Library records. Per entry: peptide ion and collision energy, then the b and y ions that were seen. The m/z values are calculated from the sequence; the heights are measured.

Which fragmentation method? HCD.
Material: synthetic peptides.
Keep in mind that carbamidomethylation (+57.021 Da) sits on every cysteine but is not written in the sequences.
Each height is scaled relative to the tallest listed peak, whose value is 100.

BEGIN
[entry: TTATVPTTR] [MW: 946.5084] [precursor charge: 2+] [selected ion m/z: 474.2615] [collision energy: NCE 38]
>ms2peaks
846.468 <3> y8
745.420 <57> y7
674.383 <35> y6
573.336 <18> y5
474.267 <100> y4
377.214 <3> y3
375.187 <2> b4
276.167 <2> y2
274.140 <3> b3
237.637 <5> y4^2
203.103 <19> b2
175.119 <7> y1
END

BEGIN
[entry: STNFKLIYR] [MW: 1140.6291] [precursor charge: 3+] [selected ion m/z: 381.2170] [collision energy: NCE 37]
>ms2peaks
953.557 <1> y7
839.514 <18> y6
692.445 <50> y5
564.350 <100> y4
477.282 <2> y7^2
451.266 <62> y3
420.261 <2> y6^2
346.726 <6> y5^2
338.182 <44> y2
303.130 <2> b3
189.087 <6> b2
175.119 <45> y1
END

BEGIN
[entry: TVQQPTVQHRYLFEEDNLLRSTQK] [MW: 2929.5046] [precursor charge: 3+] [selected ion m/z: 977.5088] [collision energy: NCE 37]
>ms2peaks
1755.891 <8> y14
1592.828 <3> y13
1479.744 <9> y12
1365.702 <10> y22^2
1332.675 <10> y11
1301.672 <14> y21^2
1237.643 <100> y20^2
1203.633 <15> y10
1189.117 <8> y19^2
1175.628 <5> b10
1156.587 <4> b19^2
1138.593 <9> y18^2
1089.059 <9> y17^2
1074.590 <15> y9
1025.029 <19> y16^2
959.563 <61> y8
956.500 <8> y15^2
845.520 <8> y7
732.436 <11> y6
619.352 <9> y5
602.320 <5> y10^2
554.293 <3> b5
480.285 <3> y8^2
463.251 <12> y4
457.241 <8> b4
376.219 <6> y3
329.182 <54> b3
275.171 <3> y2
201.123 <64> b2
147.113 <10> y1
END